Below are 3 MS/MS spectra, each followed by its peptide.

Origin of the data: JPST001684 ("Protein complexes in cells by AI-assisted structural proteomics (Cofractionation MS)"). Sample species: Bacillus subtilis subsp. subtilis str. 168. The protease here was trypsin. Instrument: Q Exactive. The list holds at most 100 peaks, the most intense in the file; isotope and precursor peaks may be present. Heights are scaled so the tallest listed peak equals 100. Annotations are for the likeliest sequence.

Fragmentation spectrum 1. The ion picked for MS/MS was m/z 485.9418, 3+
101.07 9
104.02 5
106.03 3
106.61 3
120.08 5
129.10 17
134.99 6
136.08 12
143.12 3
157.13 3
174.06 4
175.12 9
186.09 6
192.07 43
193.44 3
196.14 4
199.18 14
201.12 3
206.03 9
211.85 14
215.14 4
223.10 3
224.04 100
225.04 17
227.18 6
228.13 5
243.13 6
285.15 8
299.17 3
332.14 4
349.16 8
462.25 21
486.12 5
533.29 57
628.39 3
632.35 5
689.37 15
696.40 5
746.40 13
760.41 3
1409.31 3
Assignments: 175.12 [y1 +R], 349.16 [y2 +C[+71.0371]], 462.25 [y3 +I], 533.29 [y4 +A], 632.35 [y5 +V], 689.37 [y6 +G], 760.41 [y7 +A], 285.15 [b3 +VGQ], 696.40 [b8], 332.14 [y2-NH3], 129.10 [a2], 228.13 [int(GLG)], 299.17 [int(GQI)], 101.07 [imm(Q)]
Likeliest peptide: VGQIGLGAAGVAIC[+71.0371]R (confidence 90%)

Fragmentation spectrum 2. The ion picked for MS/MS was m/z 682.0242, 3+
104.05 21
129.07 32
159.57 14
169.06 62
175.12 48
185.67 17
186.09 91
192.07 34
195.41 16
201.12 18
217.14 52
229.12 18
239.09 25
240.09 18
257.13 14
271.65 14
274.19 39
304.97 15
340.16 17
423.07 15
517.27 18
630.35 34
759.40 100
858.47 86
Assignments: 175.12 [y1 +R], 274.19 [y2 +V], 517.27 [y4 +NE], 630.35 [y5 +I], 759.40 [y6 +E], 858.47 [y7 +V], 186.09 [b2 +GQ], 257.13 [b3 +A], 169.06 [b2-NH3], 340.16 [b4-H2O], 201.12 [int(TV)]
Likeliest peptide: GQATITEIDGTVVEINEVR (confidence 90%)
Modifications: none
Share of listed intensity explained: 64%

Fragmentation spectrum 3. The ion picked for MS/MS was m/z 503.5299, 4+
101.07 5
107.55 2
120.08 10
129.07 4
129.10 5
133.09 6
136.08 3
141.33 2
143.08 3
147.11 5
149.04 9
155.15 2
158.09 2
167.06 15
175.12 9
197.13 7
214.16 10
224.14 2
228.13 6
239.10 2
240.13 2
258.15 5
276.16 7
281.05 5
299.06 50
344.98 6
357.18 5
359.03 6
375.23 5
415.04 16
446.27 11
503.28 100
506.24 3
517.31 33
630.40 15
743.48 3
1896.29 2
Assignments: 175.12 [y1 +R], 375.23 [y3 +SI], 446.27 [y4 +A], 517.31 [y5 +A], 630.40 [y6 +I], 743.48 [y7 +I], 158.09 [y1-NH3], 224.14 [b2-H2O], 101.07 [a1], 214.16 [a2], 120.08 [imm(F)]
Likeliest peptide: QIFDIHGLDTQIIAASIR (confidence 90%)
Modifications: none
Share of listed intensity explained: 27%